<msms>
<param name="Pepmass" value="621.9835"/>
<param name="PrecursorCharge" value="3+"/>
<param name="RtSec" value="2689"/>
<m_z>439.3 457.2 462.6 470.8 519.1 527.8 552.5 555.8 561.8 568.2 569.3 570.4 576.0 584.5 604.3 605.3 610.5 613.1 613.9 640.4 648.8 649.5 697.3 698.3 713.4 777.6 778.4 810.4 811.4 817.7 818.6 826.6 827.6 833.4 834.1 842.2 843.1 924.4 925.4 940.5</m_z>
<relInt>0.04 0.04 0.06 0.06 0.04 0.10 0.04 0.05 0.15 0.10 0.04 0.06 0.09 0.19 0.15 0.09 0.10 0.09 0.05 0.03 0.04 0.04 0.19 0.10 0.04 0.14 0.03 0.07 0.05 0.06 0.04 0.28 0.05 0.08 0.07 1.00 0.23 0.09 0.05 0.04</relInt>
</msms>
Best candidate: IVKNENLENLEEKEY
How sure: 0.99
Not ruled out: none found
Modified residues: none
Calculated monoisotopic mass: 1862.9262 Da
Error: +1.3 ppm
Explained intensity: 59%
Backbone bonds with an ion: 8 of 14
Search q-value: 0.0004
Protein's organism: Homo sapiens
Labelled peaks: 439.3 is y3, 568.2 is y4, 697.3 is y5, 810.4 is y6, 924.4 is y7, 826.6 is y13^2, 940.5 is b8, 470.8 is b8^2, 648.8 is b11^2, 713.4 is b12^2, 777.6 is b13^2, 842.2 is b14^2, 561.8 is b14^3, 584.5 is b10^2 or y14^3, 569.3 is y4+i, 925.4 is y7+i

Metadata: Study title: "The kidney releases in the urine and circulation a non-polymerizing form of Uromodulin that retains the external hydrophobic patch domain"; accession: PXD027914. Sample species: Homo sapiens. Sample conditions: method: Orbitrap Fusion Lumos, chymotrypsin digest, CID. Enzyme used for proteolysis: chymotrypsin. Precursor fragmentation: CID. Fragment masses are of low resolution, good to about 0.5 m/z.